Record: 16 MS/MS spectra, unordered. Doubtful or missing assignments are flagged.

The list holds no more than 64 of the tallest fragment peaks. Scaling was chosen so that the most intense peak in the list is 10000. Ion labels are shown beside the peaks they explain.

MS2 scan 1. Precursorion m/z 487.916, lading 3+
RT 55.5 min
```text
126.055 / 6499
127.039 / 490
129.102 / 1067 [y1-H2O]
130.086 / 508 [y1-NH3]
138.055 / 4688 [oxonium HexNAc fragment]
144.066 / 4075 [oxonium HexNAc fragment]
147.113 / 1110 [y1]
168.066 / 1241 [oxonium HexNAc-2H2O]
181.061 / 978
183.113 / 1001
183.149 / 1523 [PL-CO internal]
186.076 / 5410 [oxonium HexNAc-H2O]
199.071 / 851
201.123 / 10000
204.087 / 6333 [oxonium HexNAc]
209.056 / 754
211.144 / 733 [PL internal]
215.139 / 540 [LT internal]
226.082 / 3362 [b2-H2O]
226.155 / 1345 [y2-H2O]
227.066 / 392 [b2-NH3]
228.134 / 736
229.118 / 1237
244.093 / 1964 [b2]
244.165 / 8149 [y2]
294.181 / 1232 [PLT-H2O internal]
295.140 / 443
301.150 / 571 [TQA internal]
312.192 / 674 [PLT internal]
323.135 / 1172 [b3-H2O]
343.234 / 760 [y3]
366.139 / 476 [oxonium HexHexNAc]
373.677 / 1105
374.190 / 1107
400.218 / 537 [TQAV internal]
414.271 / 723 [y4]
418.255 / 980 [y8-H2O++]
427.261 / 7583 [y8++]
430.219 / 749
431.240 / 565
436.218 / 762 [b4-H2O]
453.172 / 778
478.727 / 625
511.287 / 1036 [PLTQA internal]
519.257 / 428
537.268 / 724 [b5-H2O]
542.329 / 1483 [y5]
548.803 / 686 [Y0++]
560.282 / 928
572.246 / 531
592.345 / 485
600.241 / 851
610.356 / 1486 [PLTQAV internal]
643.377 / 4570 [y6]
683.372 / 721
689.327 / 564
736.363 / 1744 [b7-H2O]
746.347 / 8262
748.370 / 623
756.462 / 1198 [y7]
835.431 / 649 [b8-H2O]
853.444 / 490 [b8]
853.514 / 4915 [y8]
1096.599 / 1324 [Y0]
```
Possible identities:
1) ENPLT(+365.13)QAVPK [90%]
Mods: O-linked sugar of composition HexNAc1Hex1 on T5
Elemental formula: C62H104N14O26
Source protein: Complement component C7 (C7, P10643)
Protein's organism: Homo sapiens
Neutral mass: 1460.726 Da

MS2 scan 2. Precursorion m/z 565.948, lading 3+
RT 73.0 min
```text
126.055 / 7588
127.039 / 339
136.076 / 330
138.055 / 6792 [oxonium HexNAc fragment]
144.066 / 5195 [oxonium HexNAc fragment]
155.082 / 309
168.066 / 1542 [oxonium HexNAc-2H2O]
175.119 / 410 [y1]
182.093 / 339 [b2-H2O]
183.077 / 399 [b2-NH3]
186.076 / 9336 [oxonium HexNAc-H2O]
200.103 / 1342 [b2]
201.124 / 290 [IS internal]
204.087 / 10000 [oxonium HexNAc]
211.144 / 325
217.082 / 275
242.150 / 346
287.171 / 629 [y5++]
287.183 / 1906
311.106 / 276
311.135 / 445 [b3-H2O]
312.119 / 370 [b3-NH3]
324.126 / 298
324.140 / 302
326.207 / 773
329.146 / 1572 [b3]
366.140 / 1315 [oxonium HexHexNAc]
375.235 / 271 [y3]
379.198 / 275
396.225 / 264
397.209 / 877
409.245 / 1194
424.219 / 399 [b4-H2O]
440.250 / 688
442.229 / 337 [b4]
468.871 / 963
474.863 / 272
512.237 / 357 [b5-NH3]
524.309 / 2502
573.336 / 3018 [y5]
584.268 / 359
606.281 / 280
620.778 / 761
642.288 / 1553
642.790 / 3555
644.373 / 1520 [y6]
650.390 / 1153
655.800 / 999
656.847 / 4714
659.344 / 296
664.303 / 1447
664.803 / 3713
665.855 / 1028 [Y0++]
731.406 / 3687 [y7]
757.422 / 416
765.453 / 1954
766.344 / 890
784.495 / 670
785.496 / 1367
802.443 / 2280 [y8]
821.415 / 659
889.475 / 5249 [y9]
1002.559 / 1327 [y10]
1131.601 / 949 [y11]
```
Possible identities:
1) QAEISASAPTSLR and O-linked sugar of composition HexNAc1Hex1 (+365.132 Da), position not fixed by the fragments [90%]
Neutral mass: 1694.822 Da

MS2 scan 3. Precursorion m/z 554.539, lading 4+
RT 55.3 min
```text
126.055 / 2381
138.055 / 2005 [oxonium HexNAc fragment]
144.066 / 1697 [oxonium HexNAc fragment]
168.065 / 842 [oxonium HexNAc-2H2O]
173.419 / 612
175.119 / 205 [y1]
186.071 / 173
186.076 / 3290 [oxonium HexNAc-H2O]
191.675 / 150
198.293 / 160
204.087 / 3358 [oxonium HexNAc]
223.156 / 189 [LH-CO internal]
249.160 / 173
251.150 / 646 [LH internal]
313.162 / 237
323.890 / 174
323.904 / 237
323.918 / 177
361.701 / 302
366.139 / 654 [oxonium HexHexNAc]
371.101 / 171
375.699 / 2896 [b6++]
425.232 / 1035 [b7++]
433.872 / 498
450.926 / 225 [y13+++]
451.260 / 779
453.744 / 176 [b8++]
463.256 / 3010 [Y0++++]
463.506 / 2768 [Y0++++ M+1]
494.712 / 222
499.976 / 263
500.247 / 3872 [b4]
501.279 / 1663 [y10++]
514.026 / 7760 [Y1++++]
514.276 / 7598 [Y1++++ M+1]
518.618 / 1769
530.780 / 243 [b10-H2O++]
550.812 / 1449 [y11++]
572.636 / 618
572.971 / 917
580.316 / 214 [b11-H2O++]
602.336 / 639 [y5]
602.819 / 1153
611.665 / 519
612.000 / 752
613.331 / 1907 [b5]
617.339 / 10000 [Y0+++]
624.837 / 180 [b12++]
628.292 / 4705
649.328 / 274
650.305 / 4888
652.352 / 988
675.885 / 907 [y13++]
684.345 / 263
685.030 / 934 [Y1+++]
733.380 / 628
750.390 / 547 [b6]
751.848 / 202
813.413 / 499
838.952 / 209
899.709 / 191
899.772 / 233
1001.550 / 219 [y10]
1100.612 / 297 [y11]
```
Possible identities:
1) RVEDLHVGATVAPSSRR + O-linked sugar of composition HexNAc1Hex1 (+365.132 Da) (site open) [90%]
Neutral mass: 2214.127 Da

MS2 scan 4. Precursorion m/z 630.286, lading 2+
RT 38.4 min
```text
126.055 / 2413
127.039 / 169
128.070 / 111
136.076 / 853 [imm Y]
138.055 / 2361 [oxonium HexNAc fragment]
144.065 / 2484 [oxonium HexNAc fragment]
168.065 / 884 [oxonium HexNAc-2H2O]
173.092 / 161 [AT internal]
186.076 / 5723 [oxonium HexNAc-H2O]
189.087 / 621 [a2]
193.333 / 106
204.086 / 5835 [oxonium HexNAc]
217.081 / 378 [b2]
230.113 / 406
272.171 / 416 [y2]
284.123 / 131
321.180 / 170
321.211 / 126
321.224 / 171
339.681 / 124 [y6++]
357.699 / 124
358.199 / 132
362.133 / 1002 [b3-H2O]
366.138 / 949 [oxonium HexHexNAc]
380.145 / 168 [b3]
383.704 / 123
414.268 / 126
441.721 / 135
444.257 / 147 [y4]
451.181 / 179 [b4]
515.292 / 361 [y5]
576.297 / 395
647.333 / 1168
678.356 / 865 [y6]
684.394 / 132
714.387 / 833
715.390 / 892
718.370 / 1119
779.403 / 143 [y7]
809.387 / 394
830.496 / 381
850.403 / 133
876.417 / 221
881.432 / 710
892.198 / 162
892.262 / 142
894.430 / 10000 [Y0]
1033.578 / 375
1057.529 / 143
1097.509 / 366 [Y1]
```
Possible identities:
1) DTYAATPR and O-linked sugar of composition HexNAc1Hex1 (+365.132 Da), position not fixed by the fragments [90%]
Neutral mass: 1258.557 Da

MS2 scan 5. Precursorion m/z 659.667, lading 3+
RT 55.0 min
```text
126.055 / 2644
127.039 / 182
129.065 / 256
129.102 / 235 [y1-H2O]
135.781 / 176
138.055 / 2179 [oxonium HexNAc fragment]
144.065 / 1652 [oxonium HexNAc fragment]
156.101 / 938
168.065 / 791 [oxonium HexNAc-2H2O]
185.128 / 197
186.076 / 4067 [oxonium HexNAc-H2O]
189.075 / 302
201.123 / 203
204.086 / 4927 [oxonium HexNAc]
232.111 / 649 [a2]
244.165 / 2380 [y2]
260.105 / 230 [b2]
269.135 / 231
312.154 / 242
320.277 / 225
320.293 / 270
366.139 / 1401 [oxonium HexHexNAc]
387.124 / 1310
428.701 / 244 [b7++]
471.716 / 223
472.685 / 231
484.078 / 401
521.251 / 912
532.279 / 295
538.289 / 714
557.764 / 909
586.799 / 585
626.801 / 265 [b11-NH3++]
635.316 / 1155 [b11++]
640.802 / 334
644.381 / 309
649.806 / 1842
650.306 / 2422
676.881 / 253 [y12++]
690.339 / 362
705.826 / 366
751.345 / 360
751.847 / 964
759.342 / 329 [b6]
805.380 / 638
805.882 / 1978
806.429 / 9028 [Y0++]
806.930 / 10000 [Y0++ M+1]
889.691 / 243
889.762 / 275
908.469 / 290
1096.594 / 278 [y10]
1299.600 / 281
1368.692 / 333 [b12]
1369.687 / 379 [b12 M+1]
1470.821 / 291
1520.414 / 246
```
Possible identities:
1) C(+57.02)VQKENPLT(+365.13)QAVPK [90%]
Mods: carbamidomethylation on C1 and O-linked sugar of composition HexNAc1Hex1 on T9
Elemental formula: C83H141N21O32S
Source protein: Complement component C7 (C7, P10643)
Protein's organism: Homo sapiens
Neutral mass: 1975.979 Da

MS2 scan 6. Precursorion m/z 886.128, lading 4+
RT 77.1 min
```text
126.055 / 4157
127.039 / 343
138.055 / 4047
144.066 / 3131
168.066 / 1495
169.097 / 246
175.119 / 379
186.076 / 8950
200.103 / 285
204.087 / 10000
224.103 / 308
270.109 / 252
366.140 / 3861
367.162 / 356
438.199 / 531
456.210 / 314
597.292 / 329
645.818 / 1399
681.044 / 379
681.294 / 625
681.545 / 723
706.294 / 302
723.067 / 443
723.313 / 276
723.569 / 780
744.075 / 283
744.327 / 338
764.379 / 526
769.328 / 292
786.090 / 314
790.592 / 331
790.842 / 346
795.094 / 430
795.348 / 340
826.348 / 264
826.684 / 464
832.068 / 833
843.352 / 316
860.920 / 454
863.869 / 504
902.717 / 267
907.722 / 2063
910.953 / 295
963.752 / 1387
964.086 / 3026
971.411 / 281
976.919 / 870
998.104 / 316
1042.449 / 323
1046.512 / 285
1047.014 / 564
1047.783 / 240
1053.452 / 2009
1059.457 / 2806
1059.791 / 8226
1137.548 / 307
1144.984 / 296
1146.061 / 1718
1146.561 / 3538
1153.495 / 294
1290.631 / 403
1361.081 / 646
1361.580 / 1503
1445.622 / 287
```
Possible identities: no confident match
Neutral mass: 3540.483 Da

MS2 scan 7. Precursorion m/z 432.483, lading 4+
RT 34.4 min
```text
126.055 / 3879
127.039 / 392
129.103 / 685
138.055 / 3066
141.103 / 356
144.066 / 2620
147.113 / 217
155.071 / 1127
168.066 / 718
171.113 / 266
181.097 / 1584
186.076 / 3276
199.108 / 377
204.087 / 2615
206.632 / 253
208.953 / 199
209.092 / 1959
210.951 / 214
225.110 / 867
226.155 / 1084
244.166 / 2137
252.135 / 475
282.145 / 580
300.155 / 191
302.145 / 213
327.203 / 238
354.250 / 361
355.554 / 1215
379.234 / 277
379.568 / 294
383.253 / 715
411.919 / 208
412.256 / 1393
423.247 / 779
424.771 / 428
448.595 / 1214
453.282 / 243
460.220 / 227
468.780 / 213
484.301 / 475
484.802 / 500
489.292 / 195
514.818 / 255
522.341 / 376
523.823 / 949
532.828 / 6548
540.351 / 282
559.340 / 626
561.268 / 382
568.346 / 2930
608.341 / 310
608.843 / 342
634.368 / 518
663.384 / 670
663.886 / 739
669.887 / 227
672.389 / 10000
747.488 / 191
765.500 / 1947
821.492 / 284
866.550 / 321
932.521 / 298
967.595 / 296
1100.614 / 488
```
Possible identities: not identified
Neutral mass: 1725.903 Da

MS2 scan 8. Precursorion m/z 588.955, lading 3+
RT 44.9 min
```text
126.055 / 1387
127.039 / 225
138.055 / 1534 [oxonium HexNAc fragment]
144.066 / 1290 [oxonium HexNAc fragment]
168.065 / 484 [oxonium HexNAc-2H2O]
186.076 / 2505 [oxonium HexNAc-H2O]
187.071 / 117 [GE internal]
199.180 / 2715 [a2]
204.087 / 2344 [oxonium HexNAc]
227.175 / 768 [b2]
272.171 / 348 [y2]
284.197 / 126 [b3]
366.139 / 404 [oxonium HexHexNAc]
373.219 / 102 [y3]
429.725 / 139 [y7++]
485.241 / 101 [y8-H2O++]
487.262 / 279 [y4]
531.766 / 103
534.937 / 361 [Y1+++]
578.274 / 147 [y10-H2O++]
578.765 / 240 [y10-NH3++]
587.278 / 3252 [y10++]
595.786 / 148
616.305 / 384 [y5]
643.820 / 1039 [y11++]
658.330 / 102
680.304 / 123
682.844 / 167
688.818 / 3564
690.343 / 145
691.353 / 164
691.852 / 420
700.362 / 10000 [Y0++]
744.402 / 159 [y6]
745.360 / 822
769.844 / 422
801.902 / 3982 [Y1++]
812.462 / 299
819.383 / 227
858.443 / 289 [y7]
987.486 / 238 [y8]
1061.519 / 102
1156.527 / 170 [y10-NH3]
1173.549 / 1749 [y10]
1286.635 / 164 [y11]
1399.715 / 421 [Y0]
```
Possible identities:
1) LLGEENKENT(+365.13)PR [90%]
Mods: O-linked sugar of composition HexNAc1Hex1 on T10
Elemental formula: C72H121N19O32
Source protein: Matrix extracellular phosphoglycoprotein (MEPE, Q9NQ76)
Protein's organism: Homo sapiens
Neutral mass: 1763.843 Da

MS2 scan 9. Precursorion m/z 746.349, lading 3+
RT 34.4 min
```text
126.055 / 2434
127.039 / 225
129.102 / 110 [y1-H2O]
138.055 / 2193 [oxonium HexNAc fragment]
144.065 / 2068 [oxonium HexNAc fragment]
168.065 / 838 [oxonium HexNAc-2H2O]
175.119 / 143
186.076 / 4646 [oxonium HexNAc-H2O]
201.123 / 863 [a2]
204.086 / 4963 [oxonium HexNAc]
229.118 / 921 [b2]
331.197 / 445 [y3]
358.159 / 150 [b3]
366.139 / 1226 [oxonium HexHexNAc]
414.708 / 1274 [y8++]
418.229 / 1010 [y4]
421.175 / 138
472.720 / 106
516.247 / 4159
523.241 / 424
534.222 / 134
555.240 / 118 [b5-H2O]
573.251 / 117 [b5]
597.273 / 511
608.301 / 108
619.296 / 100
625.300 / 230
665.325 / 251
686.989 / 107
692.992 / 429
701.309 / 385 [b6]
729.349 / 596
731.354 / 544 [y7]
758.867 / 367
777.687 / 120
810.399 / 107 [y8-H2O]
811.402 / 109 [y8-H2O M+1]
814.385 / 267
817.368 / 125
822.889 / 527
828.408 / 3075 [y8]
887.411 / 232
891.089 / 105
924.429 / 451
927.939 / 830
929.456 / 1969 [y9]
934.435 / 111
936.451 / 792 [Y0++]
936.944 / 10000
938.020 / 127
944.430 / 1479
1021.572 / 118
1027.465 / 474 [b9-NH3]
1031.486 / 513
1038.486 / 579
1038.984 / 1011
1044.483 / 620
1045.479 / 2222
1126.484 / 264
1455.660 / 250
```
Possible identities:
1) VEESQQKNTPPTDSPSK with O-linked sugar of composition HexNAc1Hex1 (+365.132 Da); the site is not settled [90%]
Neutral mass: 2236.025 Da

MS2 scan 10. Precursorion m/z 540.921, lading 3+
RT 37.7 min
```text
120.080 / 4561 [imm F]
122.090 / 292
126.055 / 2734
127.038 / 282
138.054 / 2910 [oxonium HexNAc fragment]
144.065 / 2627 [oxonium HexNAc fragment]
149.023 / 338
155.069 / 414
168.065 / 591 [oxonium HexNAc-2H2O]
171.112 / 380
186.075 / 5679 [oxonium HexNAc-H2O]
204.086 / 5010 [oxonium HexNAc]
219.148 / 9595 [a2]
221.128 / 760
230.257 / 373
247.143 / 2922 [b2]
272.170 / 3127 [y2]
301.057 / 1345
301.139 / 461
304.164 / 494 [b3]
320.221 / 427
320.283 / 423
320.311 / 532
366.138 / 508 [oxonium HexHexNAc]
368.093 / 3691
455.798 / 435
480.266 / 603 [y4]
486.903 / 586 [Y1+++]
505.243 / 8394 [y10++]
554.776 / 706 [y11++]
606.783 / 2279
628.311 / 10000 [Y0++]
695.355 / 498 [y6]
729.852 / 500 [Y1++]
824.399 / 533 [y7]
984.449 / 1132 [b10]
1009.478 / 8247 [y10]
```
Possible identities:
1) FVGGAENT(+365.13)AHPR [90%]
Mods: O-linked sugar of composition HexNAc1Hex1 on T8
Elemental formula: C68H105N19O27
Source protein: Insulin-like growth factor-binding protein 5 (IGFBP5, P24593)
Protein's organism: Homo sapiens
Neutral mass: 1619.741 Da

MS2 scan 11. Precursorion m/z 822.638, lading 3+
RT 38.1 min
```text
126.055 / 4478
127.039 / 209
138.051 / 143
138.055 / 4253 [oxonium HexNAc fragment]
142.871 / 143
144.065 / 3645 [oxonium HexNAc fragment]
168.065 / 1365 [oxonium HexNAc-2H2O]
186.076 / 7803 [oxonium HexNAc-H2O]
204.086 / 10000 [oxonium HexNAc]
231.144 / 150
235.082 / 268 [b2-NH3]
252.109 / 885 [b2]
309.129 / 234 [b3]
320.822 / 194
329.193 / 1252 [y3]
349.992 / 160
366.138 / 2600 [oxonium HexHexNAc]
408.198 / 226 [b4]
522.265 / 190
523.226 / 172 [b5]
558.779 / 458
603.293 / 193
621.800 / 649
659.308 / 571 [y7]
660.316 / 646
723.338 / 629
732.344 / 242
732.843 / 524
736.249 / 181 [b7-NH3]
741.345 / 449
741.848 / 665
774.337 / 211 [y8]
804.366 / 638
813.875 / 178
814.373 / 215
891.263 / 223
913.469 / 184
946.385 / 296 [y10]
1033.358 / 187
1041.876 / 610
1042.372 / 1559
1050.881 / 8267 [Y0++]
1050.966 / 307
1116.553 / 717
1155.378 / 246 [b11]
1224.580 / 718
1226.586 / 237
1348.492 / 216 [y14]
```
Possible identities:
1) NHGVDDDGDDDGDDGGT(+365.13)DGPR [90%]
Mods: O-linked sugar of composition HexNAc1Hex1 on T17
Elemental formula: C92H136N28O52
Source protein: SPARC-like protein 1 (SPARCL1, Q14515)
Protein's organism: Homo sapiens
Neutral mass: 2464.892 Da

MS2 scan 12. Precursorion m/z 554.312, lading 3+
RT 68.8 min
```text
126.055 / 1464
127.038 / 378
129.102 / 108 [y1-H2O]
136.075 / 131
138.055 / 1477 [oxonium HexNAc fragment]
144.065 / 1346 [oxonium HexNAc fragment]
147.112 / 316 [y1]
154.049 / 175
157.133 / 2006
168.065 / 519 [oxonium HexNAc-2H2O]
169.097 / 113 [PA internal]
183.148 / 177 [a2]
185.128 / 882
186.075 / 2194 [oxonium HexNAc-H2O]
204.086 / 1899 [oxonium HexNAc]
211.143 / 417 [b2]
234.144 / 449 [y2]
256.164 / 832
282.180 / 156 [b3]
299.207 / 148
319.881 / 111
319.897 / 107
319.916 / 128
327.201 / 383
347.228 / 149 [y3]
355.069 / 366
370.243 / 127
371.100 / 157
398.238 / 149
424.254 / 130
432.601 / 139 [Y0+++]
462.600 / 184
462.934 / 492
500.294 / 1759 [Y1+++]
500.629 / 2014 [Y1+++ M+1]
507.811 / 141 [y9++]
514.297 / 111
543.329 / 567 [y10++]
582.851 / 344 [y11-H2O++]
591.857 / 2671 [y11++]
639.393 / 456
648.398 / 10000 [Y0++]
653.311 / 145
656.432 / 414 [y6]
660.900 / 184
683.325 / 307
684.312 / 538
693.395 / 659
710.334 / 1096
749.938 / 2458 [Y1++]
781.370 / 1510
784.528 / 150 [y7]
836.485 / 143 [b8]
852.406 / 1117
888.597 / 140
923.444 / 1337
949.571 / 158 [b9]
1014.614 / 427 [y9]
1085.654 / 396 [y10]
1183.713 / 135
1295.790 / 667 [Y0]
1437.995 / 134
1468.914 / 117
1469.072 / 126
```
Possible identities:
1) LPATEKPVLLSK and O-linked sugar of composition HexNAc1Hex1 (+365.132 Da), position not fixed by the fragments [90%]
Neutral mass: 1659.914 Da

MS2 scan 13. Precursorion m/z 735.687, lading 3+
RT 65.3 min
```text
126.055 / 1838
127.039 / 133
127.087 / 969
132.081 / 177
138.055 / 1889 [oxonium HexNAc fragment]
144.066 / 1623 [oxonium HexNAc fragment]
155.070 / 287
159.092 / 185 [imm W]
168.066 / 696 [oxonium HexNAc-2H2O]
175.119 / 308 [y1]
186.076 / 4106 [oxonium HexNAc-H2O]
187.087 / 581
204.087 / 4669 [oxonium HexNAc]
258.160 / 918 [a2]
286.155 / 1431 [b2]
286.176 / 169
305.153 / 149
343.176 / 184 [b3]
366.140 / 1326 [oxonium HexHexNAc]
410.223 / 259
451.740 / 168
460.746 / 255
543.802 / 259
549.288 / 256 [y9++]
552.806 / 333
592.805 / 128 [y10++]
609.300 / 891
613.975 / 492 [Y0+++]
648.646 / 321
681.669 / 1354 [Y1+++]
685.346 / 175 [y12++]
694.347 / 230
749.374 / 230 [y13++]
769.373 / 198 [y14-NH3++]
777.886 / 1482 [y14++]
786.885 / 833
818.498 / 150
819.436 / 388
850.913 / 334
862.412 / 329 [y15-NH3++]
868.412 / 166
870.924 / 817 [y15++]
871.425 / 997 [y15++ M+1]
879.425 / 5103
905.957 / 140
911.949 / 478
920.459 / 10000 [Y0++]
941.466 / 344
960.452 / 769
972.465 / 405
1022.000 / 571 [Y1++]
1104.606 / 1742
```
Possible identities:
1) VWGQGQSPRPENSLER with O-linked sugar of composition HexNAc1Hex1 (+365.132 Da); the site is not settled [90%]
Neutral mass: 2204.039 Da

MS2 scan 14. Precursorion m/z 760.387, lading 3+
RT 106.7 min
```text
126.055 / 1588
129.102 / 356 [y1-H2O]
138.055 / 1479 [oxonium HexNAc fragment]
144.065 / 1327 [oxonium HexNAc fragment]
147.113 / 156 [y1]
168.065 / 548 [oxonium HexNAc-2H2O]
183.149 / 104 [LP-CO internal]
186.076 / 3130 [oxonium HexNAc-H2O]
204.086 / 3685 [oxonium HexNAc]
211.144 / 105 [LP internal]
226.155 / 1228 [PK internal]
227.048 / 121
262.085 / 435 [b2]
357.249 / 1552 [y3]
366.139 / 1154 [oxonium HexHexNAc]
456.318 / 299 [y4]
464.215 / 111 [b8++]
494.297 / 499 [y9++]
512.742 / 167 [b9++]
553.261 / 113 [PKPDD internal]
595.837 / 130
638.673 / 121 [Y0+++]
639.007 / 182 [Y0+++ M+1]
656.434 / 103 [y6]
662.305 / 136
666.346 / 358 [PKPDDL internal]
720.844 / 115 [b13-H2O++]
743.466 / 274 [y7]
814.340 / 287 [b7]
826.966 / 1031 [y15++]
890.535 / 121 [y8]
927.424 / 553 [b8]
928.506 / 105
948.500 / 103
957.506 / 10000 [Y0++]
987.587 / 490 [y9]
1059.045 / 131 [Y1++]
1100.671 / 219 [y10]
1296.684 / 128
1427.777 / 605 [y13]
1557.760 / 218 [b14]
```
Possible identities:
1) TC(+57.02)PKPDDLPFSTVVPLK with O-linked sugar of composition HexNAc1Hex1 (+365.132 Da) (unlocalised) [90%]
Neutral mass: 2278.139 Da

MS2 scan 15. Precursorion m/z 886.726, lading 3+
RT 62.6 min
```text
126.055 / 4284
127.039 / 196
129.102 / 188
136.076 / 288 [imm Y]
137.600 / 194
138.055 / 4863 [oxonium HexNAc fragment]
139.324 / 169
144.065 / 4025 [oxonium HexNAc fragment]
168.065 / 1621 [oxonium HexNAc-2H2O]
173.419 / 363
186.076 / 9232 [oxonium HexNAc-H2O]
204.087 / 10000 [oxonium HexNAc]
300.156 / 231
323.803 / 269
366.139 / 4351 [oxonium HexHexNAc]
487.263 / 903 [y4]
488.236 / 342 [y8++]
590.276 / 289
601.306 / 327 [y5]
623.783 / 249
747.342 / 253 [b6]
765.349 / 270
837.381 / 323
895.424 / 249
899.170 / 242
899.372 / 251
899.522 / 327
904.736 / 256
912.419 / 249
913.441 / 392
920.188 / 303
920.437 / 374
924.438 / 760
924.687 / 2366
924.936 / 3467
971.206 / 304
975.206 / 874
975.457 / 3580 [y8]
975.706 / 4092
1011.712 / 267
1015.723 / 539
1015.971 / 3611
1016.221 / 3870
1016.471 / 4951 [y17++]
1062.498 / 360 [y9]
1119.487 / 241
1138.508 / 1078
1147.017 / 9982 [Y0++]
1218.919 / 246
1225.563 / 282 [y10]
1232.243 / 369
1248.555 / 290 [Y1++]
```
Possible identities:
1) FNKNNEGTYYSPNYNPQSR plus O-linked sugar of composition HexNAc1Hex1 (+365.132 Da), site not determined [90%]
Neutral mass: 2657.156 Da

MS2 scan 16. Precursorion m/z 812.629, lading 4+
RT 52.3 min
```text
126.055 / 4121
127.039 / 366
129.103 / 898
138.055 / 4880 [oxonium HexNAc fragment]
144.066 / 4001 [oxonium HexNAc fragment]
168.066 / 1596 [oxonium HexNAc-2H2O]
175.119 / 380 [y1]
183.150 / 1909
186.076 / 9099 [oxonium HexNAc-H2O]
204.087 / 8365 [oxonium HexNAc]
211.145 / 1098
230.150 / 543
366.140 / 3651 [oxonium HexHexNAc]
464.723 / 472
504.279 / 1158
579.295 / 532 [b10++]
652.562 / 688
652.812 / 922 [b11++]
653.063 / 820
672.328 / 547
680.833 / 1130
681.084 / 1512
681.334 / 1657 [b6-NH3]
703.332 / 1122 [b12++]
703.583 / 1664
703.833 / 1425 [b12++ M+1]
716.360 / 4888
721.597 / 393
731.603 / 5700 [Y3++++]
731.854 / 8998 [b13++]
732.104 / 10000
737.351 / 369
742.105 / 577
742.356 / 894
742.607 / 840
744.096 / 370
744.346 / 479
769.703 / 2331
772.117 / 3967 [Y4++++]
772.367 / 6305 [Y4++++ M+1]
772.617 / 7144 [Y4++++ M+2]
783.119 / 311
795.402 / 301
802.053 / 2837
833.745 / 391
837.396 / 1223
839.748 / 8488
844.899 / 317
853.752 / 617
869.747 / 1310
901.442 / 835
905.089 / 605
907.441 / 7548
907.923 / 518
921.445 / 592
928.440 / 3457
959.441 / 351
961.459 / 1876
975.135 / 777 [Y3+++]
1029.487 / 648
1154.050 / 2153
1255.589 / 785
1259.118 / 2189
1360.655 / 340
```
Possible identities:
1) KDPPPYNLTMFTGNAYIVASR with an N-glycan of about 892 Da, composition not settled [90%]
Neutral mass: 3246.487 Da

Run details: Sample origin: Homo sapiens. Serum digested with trypsin after RapiGest, reduction and alkylation; C18 cleanup; neuraminidase desialylation; Jacalin lectin weak affinity chromatography for T/Tn glycopeptides; high-pH fractionation; Orbitrap Fusion HCD DDA. Conditions of this sample: material: serum; depletion: top 12 abundant proteins depleted; extract: Jacalin lectin enrichment (T/Tn glycopeptides), high-pH fractionated. Digestion of the proteins employed trypsin. Mass spectrometer Orbitrap Fusion, fragmentation HCD.